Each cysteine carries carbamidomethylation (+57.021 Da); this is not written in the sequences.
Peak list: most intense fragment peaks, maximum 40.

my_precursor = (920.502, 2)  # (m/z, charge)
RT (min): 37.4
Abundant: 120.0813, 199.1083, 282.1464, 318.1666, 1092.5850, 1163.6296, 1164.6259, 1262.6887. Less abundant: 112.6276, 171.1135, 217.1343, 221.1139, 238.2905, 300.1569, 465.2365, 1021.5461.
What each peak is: 221.1139 y2, 318.1666 y3, 465.2365 y4, 1021.5461 b9, 1092.5850 b10, 1163.6296 b11, 1262.6887 b12, 300.1569 y3-H2O, 171.1135 int AV, 199.1083 int PT, 120.0813 imm. F, 1164.6259 b11 M+1
Candidate sequences: {"SWVLAVDHLAAVLFPTT": "very likely"}
Molecular formula: C88H134N20O23
Species: Homo sapiens
Neutral mass: 1838.989 Da
Termini: one end was not made by the enzyme
Stretches of unproven order: S1-L9

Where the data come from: The sample was obtained from Homo sapiens. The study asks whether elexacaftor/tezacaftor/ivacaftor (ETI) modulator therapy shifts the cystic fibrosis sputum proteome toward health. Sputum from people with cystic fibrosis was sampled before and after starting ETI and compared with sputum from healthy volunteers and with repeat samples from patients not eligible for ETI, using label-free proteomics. Conditions of this sample: material: sputum. The proteins were cleaved with trypsin. For these measurements the instrument was Q Exactive HF.